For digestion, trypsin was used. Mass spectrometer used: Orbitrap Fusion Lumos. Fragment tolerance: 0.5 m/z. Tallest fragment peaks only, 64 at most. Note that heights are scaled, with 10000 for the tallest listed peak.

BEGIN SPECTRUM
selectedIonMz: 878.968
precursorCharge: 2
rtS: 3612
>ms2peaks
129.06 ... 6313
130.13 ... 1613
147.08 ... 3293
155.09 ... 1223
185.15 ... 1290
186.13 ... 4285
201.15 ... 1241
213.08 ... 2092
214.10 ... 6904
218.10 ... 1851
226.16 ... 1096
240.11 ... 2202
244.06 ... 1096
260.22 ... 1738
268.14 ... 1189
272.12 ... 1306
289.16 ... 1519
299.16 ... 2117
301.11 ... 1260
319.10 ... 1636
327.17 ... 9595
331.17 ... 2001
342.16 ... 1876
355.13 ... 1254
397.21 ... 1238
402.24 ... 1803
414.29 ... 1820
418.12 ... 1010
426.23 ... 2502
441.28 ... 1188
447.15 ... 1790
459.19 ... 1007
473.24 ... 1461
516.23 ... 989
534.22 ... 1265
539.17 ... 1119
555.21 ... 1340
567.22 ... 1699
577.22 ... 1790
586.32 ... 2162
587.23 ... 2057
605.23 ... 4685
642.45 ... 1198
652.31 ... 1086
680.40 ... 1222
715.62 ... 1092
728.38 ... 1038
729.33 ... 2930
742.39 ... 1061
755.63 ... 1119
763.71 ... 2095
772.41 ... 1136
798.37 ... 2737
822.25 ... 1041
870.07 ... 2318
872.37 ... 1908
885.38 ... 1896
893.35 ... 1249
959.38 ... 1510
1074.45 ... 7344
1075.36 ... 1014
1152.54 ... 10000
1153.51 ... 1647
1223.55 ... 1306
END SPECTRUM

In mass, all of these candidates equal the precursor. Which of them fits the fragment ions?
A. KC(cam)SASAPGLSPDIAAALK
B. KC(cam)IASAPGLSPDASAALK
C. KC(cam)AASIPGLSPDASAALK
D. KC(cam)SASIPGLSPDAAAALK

It is A, KC(cam)SASAPGLSPDIAAALK.

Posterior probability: 0.99
Matched peaks: {"y1": 147.08, "y2": 260.22, "y3": 331.17, "y4": 402.24, "y5": 473.24, "y6": 586.32, "y8": 798.37, "y9": 885.38, "y12": 1152.54, "y13": 1223.55, "b2": 289.16, "b4": 447.15, "b5": 534.22, "b6": 605.23, "b9": 872.37, "b10": 959.38, "y1-H2O": 129.06, "b2-NH3": 272.12, "b5-H2O": 516.23, "a6": 577.22, "prec-H2O++": 870.07}